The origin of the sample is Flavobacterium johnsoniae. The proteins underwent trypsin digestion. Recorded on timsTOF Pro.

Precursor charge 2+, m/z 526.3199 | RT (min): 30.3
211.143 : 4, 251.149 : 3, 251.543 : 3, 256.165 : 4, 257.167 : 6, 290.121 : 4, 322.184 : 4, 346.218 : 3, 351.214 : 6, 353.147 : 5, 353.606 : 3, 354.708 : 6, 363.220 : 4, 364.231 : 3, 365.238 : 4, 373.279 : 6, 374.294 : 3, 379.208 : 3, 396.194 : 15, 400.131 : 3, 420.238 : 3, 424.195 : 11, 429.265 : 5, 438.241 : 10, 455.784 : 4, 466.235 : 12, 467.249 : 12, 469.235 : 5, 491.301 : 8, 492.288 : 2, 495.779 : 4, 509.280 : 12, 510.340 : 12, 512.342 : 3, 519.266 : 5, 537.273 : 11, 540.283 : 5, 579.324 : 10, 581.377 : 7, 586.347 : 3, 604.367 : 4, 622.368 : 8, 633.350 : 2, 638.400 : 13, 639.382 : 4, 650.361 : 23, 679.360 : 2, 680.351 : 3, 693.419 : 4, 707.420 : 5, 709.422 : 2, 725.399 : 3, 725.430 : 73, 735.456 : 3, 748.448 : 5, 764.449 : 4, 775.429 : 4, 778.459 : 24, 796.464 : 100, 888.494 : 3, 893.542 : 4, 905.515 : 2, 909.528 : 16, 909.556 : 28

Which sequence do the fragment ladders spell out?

Neutral mass 1050.625 Da (precursor m/z 526.3199, 2+).

Stepping through the y ions from the C-terminus, beginning from water plus a proton (19.018):
y(n) 373.279: +354.261 = a gap, left open
y(n) 510.340: +137.061 = H
y(n) 581.377: +71.037 = A
y(n) 638.400: +57.023 = G
y(n) 725.430: +87.030 = S
y(n) 796.464: +71.034 = A
y(n) 909.556: +113.092 = L/I
Remaining mass between the last y ion and MH+: 142.08 = tentatively A + A

From the N-terminus, the b series, with one proton (1.007) as its origin:
b(n) 256.165: +255.158 = perhaps R + V (order unknown)
b(n) 679.360: +423.195 = a gap, left open
b(n) 905.515: +226.155 = tentatively L/I + L/I
Gap between the last b ion and the whole peptide (MH+, less water): 128.11 = K

Reading, N- to C-terminus: {142.08}LASGAH{226.155}K (unresolved stretches are given as masses). Leu and Ile weigh the same, so both are written L.

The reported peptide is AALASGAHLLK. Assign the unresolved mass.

Gap 142.08 -> AA (142.074)
Gap 226.155 -> LL (226.168)
Its calculated mass is 1050.619 Da, and the precursor gives 1050.625.

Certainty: near certain, 99%
Fragment annotation:
HL internal: 251.15
b(3): 256.17
y(7)-NH3 2+: 354.71
y(7) 2+: 363.22
HLL internal: 364.23
y(3): 373.28
GAHL internal: 379.21
y(4): 510.34
y(5): 581.38
y(6): 638.40
b(8): 679.36
y(7)-H2O: 707.42
y(7): 725.43
y(8)-H2O: 778.46
y(8): 796.46
b(10): 905.52
y(9): 909.56